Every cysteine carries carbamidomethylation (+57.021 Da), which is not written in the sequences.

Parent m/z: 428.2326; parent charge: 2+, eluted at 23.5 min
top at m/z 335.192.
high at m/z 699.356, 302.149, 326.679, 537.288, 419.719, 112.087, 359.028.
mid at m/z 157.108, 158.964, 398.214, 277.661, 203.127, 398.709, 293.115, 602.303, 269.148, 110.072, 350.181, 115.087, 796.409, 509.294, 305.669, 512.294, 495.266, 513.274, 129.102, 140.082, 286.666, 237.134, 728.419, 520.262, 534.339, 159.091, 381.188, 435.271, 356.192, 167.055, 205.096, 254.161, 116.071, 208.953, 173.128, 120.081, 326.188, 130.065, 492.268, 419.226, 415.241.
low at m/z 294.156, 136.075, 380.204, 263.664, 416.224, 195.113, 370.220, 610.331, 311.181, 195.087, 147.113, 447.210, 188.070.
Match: RPGSRPW
Match confidence: 99%
Modified residues: none
Theoretical neutral mass: 854.4511 Da
Peak labels:
699.356,y6
302.149,y2
537.288,b5-NH3
419.719,parent-NH3^2
112.087,imm(R-NH3)
398.214,b4
277.661,b5^2
602.303,y5
269.148,b5-NH3^2
350.181,y6^2
495.266,int. PGSRP
237.134,b2-NH3
159.091,imm(W)
381.188,b4-NH3
205.096,y1
254.161,b2
326.188,b6^2
419.226,parent-H2O^2
294.156,b3-NH3
380.204,b4-H2O
370.220,a4
311.181,b3

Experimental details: The sample material stems from Mus musculus. Recorded for this sample: strain: CD1; material: plasma; extract: heparin-bound fraction; health: normal pancreas. Protein digestion was performed with trypsin. These spectra were measured on Q Exactive.